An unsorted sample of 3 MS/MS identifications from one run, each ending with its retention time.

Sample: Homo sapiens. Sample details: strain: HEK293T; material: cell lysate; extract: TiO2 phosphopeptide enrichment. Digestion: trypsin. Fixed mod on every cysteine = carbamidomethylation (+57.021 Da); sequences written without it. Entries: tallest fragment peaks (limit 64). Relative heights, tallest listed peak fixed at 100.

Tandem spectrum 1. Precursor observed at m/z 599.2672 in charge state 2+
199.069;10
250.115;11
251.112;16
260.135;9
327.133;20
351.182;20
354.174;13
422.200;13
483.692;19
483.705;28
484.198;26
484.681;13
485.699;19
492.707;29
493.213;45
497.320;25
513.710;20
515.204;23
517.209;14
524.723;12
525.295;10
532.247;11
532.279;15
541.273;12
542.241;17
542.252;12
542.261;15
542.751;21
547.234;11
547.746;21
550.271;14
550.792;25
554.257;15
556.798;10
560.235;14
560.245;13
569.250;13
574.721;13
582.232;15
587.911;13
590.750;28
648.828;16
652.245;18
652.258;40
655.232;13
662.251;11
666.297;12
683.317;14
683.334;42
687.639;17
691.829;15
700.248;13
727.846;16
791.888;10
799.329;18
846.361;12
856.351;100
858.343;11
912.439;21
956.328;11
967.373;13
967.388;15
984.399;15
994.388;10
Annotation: {"515.204": "y3", "652.258": "y4", "799.329": "y5", "856.351": "y6", "984.399": "y7", "492.707": "y7(2+)", "542.241": "y8(2+)", "683.334": "b6", "967.388": "y7-NH3", "484.198": "y7-NH3(2+)", "666.297": "b6-NH3", "550.271": "precursor-H3PO4(2+)", "590.750": "precursor-NH3(2+)"}
Call: NVQGFHPY(+79.97)R, 0.99
Retention time: 19.5 min

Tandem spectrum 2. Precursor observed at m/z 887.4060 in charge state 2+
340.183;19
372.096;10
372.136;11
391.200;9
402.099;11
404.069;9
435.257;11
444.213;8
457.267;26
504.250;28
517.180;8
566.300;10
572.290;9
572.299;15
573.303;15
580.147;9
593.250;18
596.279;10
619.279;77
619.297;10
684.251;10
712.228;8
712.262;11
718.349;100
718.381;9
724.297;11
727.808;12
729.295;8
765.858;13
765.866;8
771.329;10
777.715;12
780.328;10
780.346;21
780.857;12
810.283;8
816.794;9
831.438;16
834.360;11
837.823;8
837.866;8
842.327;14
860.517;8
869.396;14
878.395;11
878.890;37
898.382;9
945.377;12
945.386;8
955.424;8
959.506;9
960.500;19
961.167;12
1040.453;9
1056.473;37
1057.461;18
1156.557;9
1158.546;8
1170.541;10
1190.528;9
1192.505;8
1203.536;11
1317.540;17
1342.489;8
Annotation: {"504.250": "y4", "619.279": "y5", "718.349": "y6", "831.438": "y7", "959.506": "y8", "1317.540": "y10", "780.346": "y12(2+)", "457.267": "b4", "572.290": "b5", "1056.473": "b8", "593.250": "y9-NH3(2+)", "771.329": "y12-H2O(2+)", "878.395": "precursor-H2O(2+)", "878.890": "precursor-NH3(2+)", "372.096": "internal Y(+79.97)Q"}
Call: TLLEDY(+79.97)QIVDNSQR, 0.99
Retention time: 34.9 min

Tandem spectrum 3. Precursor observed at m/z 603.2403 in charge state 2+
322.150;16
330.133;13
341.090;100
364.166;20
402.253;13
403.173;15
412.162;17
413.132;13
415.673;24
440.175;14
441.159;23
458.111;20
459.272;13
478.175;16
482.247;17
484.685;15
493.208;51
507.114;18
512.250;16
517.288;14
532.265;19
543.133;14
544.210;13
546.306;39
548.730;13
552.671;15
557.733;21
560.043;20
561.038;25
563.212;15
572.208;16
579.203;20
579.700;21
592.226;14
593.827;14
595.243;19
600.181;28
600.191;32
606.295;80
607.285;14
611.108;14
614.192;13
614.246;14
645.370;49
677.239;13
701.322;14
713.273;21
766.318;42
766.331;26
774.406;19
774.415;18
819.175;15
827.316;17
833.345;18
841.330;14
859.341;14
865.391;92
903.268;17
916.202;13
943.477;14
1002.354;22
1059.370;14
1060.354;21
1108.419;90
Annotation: {"364.166": "y3", "493.208": "y4", "606.295": "y5", "766.318": "y6", "865.391": "y7", "1108.419": "y8", "341.090": "b2", "600.191": "b4", "713.273": "b5", "1002.354": "b7", "1059.370": "b8", "412.162": "a3"}
Call: PY(+79.97)VCLECGK, 0.99
Retention time: 25.0 min